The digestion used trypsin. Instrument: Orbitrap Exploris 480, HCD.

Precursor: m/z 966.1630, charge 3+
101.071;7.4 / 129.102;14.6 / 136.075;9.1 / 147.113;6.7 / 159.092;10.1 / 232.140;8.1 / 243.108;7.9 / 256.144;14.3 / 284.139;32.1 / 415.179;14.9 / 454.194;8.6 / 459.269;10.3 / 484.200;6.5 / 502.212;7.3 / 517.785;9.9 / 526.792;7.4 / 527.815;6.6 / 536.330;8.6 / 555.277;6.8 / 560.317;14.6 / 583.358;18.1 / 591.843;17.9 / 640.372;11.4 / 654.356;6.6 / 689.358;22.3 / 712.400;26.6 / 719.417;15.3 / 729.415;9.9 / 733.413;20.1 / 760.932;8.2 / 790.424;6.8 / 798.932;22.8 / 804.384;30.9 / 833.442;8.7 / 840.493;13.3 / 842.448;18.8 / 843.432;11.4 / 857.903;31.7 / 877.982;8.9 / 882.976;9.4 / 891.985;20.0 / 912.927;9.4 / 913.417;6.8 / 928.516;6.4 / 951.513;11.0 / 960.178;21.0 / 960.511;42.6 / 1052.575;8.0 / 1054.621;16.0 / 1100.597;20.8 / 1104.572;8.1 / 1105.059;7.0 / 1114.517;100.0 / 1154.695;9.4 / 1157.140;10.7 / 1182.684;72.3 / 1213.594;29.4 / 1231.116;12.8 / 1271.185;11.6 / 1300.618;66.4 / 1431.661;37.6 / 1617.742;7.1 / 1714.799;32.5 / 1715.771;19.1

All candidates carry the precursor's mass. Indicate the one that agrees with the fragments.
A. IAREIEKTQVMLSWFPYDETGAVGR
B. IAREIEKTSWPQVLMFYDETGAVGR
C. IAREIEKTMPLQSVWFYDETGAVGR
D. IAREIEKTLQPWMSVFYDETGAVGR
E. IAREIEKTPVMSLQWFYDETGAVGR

Choice D (IAREIEKTLQPWMSVFYDETGAVGR). b and y ions matched: 9 for A, 11 for B, 13 for C, 25 for D and 13 for E.

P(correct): 99%
Interpreted peaks:
m/z 101.071: imm Q
m/z 136.075: imm Y
m/z 159.092: imm W
m/z 232.140: y2
m/z 256.144: internal-PW-CO
m/z 284.139: internal-PW
m/z 415.179: internal-PWM
m/z 459.269: y5
m/z 502.212: internal-PWMS
m/z 527.815: b9++
m/z 560.317: y6
m/z 583.358: b5
m/z 591.843: b10++
m/z 640.372: b11++
m/z 689.358: y7
m/z 712.400: b6
m/z 733.413: b12++
m/z 790.424: b13-NH3++
m/z 798.932: b13++
m/z 804.384: y8
m/z 833.442: b14-H2O++
m/z 840.493: b7
m/z 842.448: b14++
m/z 857.903: y15++
m/z 882.976: b15-H2O++
m/z 891.985: b15++
m/z 912.927: y16-H2O++
m/z 913.417: y16-NH3++
m/z 1054.621: b9
m/z 1104.572: b18++
m/z 1114.517: y10
m/z 1154.695: a10
m/z 1182.684: b10
m/z 1213.594: y11
m/z 1300.618: y12
m/z 1431.661: y13
m/z 1617.742: y14
m/z 1714.799: y15